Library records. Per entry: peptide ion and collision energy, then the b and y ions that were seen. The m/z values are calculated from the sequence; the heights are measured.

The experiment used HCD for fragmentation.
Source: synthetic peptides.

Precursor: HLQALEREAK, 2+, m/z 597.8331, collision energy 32
[147.113, 16] <y1>
[218.150, 6] <y2>
[251.150, 89] <b2>
[379.209, 7] <b3>
[450.246, 3] <b4>
[472.762, 3] <y8++>
[489.262, 8] <b8++>
[503.294, 8] <y4>
[524.780, 15] <b9++>
[529.304, 12] <y9++>
[563.330, 4] <b5>
[632.336, 7] <y5>
[692.373, 4] <b6>
[745.420, 8] <y6>
[816.457, 41] <y7>
[944.516, 100] <y8>
[977.516, 5] <b8>
[1048.553, 3] <b9>
[1057.600, 36] <y9>

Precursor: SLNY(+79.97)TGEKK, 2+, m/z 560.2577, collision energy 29
[147.113, 12] <y1>
[201.123, 27] <b2>
[275.208, 9] <y2>
[315.166, 4] <b3>
[460.200, 38] <y7++>
[461.272, 9] <y4>
[516.742, 19] <y8++>
[558.196, 11] <b4>
[562.320, 21] <y5>
[805.349, 20] <y6>
[919.392, 100] <y7>

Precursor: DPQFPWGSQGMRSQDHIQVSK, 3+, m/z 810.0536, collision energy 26
[147.113, 1] <y1>
[213.087, 3] <b2>
[234.145, 2] <y2>
[333.213, 1] <y3>
[341.146, 18] <b3>
[488.214, 24] <b4>
[711.415, 3] <y6>
[800.897, 4] <y14++>
[829.407, 6] <y15++>
[922.447, 5] <y16++>
[970.973, 100] <y17++>
[1044.508, 17] <y18++>
[1108.537, 4] <y19++>

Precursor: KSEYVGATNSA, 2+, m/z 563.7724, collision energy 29
[177.087, 80] <y2>
[392.178, 11] <y4>
[508.240, 9] <b4>
[519.249, 74] <b10++>
[520.236, 18] <y6>
[607.309, 96] <b5>
[664.330, 11] <b6>
[735.367, 100] <b7>
[836.415, 60] <b8>
[950.458, 74] <b9>

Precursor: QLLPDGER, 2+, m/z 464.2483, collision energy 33
[175.119, 17] <y1>
[242.150, 14] <b2>
[287.135, 26] <y5++>
[343.677, 2] <y6++>
[355.234, 8] <b3>
[361.183, 44] <y3>
[476.210, 15] <y4>
[573.263, 100] <y5>
[686.347, 39] <y6>
[799.431, 5] <y7>

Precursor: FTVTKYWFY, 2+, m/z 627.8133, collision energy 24
[182.081, 100] <y1>
[249.123, 96] <b2>
[329.150, 63] <y2>
[348.192, 4] <b3>
[449.239, 10] <b4>
[463.742, 8] <b7++>
[503.755, 14] <y7++>
[515.229, 5] <y3>
[537.276, 25] <b8++>
[554.279, 4] <y8++>
[577.334, 5] <b5>
[678.292, 2] <y4>
[740.398, 8] <b6>
[806.387, 12] <y5>
[907.435, 46] <y6>
[926.477, 35] <b7>
[1006.503, 69] <y7>
[1073.546, 44] <b8>
[1107.551, 13] <y8>

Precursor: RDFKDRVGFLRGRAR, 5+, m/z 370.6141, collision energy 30
[175.119, 14] <y1>
[230.143, 3] <y4++>
[243.493, 2] <y6+++>
[246.156, 2] <y2>
[272.135, 100] <b2>
[274.153, 2] <b4++>
[311.523, 3] <y8+++>
[331.666, 1] <b5++>
[344.546, 11] <y9+++>
[364.736, 1] <y6++>
[396.579, 8] <y10+++>
[409.717, 2] <b6++>
[419.204, 6] <b3>
[434.922, 22] <y11+++>
[438.270, 2] <y7++>
[466.780, 7] <y8++>
[477.620, 23] <y12+++>
[516.315, 5] <y9++>
[526.643, 4] <y13+++>
[547.299, 4] <b4>
[561.296, 1] <b9++>
[564.985, 5] <y14+++>
[662.326, 3] <b5>

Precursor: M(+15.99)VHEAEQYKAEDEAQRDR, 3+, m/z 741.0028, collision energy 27
[175.119, 40] <y1>
[247.111, 11] <b2>
[323.175, 9] <y5++>
[384.170, 27] <b3>
[387.696, 40] <y6++>
[445.210, 11] <y7++>
[513.213, 18] <b4>
[545.250, 7] <y9++>
[584.250, 7] <b5>
[609.297, 7] <y10++>
[690.829, 7] <y11++>
[713.292, 4] <b6>
[754.858, 22] <y12++>
[819.379, 27] <y13++>
[841.351, 4] <b7>
[854.898, 78] <y14++>
[919.419, 87] <y15++>
[987.949, 100] <y16++>
[1004.414, 7] <b8>
[1023.945, 38] <b17++>
[1037.483, 4] <y17++>
[1447.616, 7] <b12>